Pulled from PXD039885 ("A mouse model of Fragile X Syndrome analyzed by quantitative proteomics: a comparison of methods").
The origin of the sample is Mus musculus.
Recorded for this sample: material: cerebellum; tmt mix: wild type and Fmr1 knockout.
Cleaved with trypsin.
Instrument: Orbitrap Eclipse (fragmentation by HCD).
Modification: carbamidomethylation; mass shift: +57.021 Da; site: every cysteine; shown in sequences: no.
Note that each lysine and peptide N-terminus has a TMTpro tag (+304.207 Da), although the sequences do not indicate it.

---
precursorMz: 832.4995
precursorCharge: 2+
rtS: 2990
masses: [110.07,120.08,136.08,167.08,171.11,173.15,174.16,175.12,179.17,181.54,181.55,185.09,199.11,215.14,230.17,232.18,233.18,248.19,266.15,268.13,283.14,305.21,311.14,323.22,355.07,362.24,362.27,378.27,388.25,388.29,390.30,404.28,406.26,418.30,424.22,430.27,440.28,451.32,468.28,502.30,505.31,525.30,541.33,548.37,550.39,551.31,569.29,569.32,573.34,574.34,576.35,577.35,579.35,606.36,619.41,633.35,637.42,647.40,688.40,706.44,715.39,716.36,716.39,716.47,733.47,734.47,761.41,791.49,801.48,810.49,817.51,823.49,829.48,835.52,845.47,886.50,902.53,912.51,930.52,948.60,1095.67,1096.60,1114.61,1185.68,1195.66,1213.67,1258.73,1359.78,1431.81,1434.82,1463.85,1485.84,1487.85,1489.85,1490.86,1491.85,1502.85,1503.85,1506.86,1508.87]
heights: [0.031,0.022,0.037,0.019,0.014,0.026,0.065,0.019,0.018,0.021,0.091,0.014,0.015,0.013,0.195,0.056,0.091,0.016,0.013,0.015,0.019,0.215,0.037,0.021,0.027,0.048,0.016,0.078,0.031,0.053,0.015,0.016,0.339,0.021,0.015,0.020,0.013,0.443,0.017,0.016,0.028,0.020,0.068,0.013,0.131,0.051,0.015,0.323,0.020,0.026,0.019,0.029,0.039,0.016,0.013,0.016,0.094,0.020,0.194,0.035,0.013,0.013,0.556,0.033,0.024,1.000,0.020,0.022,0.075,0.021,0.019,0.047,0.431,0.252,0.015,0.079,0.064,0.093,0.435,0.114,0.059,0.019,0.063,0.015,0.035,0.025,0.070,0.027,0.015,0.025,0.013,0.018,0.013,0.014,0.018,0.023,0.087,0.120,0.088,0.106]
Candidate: TYFLTPSVK, 0.99
Modifications: only the fixed ones
Theoretical neutral mass: 1662.9842 Da
Mass error: +0.2 ppm
Share of listed intensity explained: 73%
Cleavages seen: 8 of 8
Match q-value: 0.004
Protein's organism: Mus musculus
Stretches of unproven order: none
Ions assigned: immonium F at 120.08; immonium Y at 136.08; internal-PS-H2O at 167.08; internal-TP-CO at 171.11; internal-PS at 185.09; internal-TP at 199.11; internal-LT at 215.14; internal-YF-CO at 283.14; cleaved tag at 305.21; internal-YF at 311.14; a1 at 378.27; b1 at 406.26; internal-YFL at 424.22; y1 at 451.32; a2 at 541.33; y2 at 550.39; b2-H2O at 551.31; b2 at 569.32; y3-H2O at 619.41; y3 at 637.42; a3 at 688.40; b3 at 716.39; y4-H2O at 716.47; y4 at 734.47; a4 at 801.48; y5-H2O at 817.51; parent-H2O++ at 823.49; b4 at 829.48; y5 at 835.52; a5 at 902.53; b5-H2O at 912.51; b5 at 930.52; y6 at 948.60; y7 at 1095.67; b7-H2O at 1096.60; b7 at 1114.61; a8 at 1185.68; b8-H2O at 1195.66; b8 at 1213.67; y8 at 1258.73